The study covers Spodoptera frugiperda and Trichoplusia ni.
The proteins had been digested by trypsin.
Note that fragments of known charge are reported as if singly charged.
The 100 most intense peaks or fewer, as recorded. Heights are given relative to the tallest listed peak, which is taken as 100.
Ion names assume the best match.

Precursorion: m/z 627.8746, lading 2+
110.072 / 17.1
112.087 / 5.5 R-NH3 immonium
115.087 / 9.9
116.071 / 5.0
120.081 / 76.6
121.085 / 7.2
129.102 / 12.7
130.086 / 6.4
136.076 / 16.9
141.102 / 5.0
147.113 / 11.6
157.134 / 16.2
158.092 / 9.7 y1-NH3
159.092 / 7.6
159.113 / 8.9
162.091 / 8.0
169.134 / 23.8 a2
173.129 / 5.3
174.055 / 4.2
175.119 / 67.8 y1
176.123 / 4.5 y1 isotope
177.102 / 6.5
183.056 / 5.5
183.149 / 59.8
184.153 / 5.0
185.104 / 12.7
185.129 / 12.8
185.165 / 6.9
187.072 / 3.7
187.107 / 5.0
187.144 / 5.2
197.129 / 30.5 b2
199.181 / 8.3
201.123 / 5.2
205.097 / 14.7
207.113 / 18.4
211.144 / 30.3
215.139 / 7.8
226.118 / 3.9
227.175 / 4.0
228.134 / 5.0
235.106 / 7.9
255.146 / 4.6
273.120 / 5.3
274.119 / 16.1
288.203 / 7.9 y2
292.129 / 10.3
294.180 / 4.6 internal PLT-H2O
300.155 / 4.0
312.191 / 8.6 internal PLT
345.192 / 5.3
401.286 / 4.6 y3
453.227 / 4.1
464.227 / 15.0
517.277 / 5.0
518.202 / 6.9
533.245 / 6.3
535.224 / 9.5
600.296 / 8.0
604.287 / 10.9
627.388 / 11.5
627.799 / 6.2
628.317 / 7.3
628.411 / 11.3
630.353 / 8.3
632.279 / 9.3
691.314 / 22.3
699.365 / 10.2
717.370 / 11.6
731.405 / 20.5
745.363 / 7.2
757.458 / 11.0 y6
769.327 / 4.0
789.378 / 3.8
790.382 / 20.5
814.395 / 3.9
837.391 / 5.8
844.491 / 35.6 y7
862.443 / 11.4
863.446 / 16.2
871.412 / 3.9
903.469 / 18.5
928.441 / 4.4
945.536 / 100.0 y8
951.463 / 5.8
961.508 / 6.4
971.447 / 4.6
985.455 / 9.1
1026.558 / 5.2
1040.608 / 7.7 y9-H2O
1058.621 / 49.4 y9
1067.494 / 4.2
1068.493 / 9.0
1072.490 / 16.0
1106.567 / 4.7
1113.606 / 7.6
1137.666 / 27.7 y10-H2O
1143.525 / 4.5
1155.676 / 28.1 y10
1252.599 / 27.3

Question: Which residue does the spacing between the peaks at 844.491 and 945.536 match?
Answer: Gap of 101.045 observed, consistent with residue mass 101.048 for threonine (T).

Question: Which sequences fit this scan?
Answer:
- VPLTSENLLLR: 99%

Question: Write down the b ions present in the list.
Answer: b2.

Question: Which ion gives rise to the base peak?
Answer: The signal at m/z 945.536 is annotated y8: the last 8 residues (TSENLLLR), charge 1+.

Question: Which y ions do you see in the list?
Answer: y1, y2, y3, y6, y7, y8, y9 and y10.